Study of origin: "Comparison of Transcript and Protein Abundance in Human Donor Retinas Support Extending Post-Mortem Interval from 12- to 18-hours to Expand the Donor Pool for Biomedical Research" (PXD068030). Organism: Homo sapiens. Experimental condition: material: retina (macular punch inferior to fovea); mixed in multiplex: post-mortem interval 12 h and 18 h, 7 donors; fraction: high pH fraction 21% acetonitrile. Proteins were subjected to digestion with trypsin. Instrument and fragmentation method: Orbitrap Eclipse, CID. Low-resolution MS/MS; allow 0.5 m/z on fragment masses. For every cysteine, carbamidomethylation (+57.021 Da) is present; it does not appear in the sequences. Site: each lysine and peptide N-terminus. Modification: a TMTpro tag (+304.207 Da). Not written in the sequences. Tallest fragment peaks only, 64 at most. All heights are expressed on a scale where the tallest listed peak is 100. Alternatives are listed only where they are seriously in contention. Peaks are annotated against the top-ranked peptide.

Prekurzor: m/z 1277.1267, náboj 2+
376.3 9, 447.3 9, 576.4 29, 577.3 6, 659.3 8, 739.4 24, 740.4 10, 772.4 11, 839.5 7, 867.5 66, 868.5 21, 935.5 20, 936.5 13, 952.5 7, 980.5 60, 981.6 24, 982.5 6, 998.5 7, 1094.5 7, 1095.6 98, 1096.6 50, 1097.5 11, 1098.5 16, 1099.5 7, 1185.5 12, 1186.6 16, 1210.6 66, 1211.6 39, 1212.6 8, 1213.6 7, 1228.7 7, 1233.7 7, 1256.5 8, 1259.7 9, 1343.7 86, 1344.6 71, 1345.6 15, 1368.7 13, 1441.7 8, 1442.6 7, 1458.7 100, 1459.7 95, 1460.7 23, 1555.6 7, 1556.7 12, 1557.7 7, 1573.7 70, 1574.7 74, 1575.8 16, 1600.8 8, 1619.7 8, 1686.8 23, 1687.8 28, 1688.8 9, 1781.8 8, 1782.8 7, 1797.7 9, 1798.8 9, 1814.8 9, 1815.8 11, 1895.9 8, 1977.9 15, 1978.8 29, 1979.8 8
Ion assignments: b1 (376.3), b2 (447.3), b3 (576.4), b3 M+1 (577.3), y5 (659.3), b4 (739.4), b4 M+1 (740.4), y6 (772.4), a5 (839.5), b5 (867.5), b5 M+1 (868.5), y7 (935.5), y7 M+1 (936.5), a6 (952.5), b6 (980.5), b6 M+1 (981.6), b7 (1095.6), b7 M+1 (1096.6), y8 (1098.5), y8 M+1 (1099.5), y9 (1185.5), b8 (1210.6), b8 M+1 (1211.6), y10 (1256.5), y11 (1343.7), y11 M+1 (1344.6), b10 (1368.7), y12-17 (1441.7), y12-17 M+1 (1442.6), y12 (1458.7), y12 M+1 (1459.7), y13-18 (1555.6), y13-17 (1556.7), y13-17 M+1 (1557.7), y13 (1573.7), y13 M+1 (1574.7), b12-18 (1600.8), y14 (1686.8), y14 M+1 (1687.8), b13 (1781.8), b13 M+1 (1782.8), y15-17 (1797.7), y15-17 M+1 (1798.8), y15 (1814.8), y15 M+1 (1815.8), y16 (1977.9)
Call: AAEYQLN[+0.9840]DSASYYLNQLER (0.98)
PTMs: deamidation on N7; Elemental formula: C106[13C]7H170N26[15N]2O39; Calculated monoisotopic mass: 2552.2356 Da; Error: +1.3 ppm; Bonds covered: 14 of 18; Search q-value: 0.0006; Source protein: Guanine nucleotide-binding protein G(t) subunit alpha-2 (GNAT2, P19087); Protein positions: 143-161; Observed mass: 2552.239 Da; Order taken from the database: N15-R19